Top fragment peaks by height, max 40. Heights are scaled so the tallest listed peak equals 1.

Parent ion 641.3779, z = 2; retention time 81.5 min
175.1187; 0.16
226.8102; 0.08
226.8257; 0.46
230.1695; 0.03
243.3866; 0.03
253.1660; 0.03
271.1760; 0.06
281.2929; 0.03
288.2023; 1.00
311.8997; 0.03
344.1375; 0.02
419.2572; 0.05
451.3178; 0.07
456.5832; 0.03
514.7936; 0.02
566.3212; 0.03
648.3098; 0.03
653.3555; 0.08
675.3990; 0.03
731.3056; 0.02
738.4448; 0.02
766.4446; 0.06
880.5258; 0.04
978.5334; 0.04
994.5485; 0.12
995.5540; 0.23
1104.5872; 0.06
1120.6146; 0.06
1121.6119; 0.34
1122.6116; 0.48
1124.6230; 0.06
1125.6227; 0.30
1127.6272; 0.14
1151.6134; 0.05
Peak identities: 175.12: y1 +R, 288.20: y2 +L, 419.26: b1 +(tmtpro)-N, 566.32: b2 +F, 653.36: b3 +S, 766.44: b4 +I, 994.55: b6 +LD, 271.18: y2-NH3, 738.44: a4
Peptide matches:
1) (tmtpro)-NFSILDLR (confidence 98%)
Monoisotopic mass: 1280.7413 Da
Precursor mass error: -0.1 ppm
Explained intensity: 37%
Organism: Bdellovibrio bacteriovorus
Observed mass: 1280.741 Da

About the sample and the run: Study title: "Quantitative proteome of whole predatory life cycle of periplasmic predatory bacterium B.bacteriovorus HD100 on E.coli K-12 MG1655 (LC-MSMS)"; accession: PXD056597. Species: Bdellovibrio bacteriovorus HD100. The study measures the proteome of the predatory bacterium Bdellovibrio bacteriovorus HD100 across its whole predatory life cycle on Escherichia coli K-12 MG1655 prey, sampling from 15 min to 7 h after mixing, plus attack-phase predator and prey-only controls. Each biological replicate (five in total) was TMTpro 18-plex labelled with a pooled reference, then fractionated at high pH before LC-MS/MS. The sample: strain: HD100 and K-12 MG1655; material: cell pellet; genotype: wild type; medium: Ca/HEPES buffer. Proteolysis was carried out with trypsin. Analysis was carried out on Orbitrap Fusion Lumos.